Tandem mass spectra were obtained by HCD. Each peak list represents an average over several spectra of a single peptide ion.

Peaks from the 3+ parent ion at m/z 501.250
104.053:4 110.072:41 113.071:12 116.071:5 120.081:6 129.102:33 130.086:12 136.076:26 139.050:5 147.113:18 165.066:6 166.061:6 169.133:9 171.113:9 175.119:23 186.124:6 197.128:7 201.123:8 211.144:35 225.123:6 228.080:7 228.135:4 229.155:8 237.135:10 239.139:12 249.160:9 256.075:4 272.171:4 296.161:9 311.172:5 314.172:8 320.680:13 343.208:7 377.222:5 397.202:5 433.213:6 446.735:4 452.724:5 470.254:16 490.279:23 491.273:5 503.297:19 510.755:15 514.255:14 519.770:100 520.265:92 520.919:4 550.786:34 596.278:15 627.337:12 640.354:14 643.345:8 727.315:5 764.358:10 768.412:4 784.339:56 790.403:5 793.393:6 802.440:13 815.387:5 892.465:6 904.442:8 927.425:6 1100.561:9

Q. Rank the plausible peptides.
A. AC[Acetyl]GKPVNYHFAPR
Reliability: 0.99

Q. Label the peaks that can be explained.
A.
| m/z | ion |
|---|---|
| 110.072 | Imm-H |
| 120.081 | Imm-F |
| 136.076 | Imm-Y |
| 175.119 | y_1 |
| 256.075 | b_3-18 |
| 272.171 | y_2 |
| 311.172 | int. PVN |
| 314.172 | y_5^2 |
| 343.208 | y_3 |
| 452.724 | y_7^2 |
| 490.279 | y_4 |
| 550.786 | y_9^2 |
| 627.337 | y_5 |
| 643.345 | y_11^2 |
| 790.403 | y_6 |
| 904.442 | y_7 |
| 1100.561 | y_9 |

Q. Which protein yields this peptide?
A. UDP-glucose 4-epimerase (galE, P09147), residues 279 to 291.

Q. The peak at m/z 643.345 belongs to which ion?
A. That's y_11^2 at m/z 643.345, in other words the last 11 residues (GKPVNYHFAPR), charge 2+.

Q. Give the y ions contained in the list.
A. y1, y2, y3, y4, y5, y6, y7, y9 and y11.